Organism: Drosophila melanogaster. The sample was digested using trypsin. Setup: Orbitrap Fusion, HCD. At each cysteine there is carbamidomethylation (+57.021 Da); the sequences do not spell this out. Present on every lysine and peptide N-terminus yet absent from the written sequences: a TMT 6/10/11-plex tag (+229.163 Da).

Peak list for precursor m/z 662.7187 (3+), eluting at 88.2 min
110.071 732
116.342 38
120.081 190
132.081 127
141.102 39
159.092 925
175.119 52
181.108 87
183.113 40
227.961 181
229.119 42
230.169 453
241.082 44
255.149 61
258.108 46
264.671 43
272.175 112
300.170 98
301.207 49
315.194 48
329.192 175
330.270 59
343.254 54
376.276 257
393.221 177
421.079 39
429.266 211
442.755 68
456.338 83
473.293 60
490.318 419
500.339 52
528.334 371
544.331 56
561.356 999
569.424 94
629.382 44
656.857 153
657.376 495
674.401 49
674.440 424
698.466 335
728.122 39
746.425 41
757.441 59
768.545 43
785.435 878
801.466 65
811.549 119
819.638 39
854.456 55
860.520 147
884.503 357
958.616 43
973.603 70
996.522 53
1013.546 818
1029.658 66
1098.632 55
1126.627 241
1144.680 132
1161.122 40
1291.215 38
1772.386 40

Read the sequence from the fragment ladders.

The 3+ precursor ion, m/z 662.7187, has neutral mass 1985.134 Da.

y ions, from the C-terminus, starting at water plus a proton (19.018):
y1 376.276: +357.258 = K(+229.16)
y2 490.318: +114.042 = N
y3 561.356: +71.038 = A
y4 674.440: +113.084 = L/I
y5 860.520: +186.080 = W
y6 973.603: +113.083 = L/I
Between the last y ion and the whole peptide (MH+): 1012.54 = an open gap

We read the b series from the N-terminus, starting from a proton (1.007):
b1 301.207: +300.200 = A with the terminal +229.16
b2 429.266: +128.059 = Q
b3 528.334: +99.068 = V
b4 657.376: +129.042 = E
b5 785.435: +128.059 = Q
b6 884.503: +99.068 = V
b7 1013.546: +129.043 = E
b8 1126.627: +113.081 = L/I

Result: AQVEQVEIWLANK, 1985.135 Da (calculated). Telling L from I takes more than these masses.

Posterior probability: 0.99
Marked peaks: 561.356 [y3] | 159.092 [immonium W] | 785.435 [b5] | 1013.546 [b7] | 657.376 [b4] | 230.169 [whole tag] | 674.440 [y4] | 490.318 [y2] | 528.334 [b3] | 884.503 [b6] | 376.276 [y1] | 1126.627 [b8] | 429.266 [b2] | 860.520 [y5] | 272.175 [IW-CO internal] | 300.170 [IW internal] | 973.603 [y6] | 473.293 [y2-NH3] | 757.441 [a5] | 544.331 [y3-NH3] | 1098.632 [a8] | 996.522 [b7-NH3] | 500.339 [a3] | 301.207 [b1] | 258.108 [EQ internal] | 629.382 [a4] | 229.119 [VE internal]